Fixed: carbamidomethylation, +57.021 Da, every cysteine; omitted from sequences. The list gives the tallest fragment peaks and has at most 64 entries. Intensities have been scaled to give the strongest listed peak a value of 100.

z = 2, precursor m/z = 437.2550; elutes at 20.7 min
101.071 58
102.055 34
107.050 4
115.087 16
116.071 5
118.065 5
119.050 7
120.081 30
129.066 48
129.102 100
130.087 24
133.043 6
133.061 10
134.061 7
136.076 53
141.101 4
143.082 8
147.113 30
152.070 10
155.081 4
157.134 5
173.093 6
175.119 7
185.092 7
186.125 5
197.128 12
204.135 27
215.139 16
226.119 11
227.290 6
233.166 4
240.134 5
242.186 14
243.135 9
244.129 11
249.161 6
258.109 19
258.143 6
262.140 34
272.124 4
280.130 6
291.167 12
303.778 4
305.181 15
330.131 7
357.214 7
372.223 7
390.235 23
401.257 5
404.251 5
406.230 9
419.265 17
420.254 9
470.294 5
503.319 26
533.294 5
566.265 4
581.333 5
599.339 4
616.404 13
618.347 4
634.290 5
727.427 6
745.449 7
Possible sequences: {"GAEILKDK": "99%"}
Elemental formula: C38H68N10O13
Precursor error: -1.5 ppm
Matched intensity: 50%
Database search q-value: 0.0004
Identified fragments: 101.071 -> a2; 102.055 -> Imm-E; 129.066 -> b2; 129.102 -> y1-H2O; 130.087 -> y1-NH3; 147.113 -> y1; 244.129 -> y2-H2O; 258.109 -> b3; 262.140 -> y2; 357.214 -> internal LKD; 372.223 -> y3-H2O; 390.235 -> y3; 470.294 -> internal ILKD; 503.319 -> y4; 616.404 -> y5; 745.449 -> y6

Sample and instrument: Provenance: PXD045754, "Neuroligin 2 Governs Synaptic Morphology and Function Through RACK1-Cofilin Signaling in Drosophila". Taxon: Drosophila melanogaster. The sample: extract: affinity pull-down. Protease used: trypsin. Acquired on Q Exactive with HCD.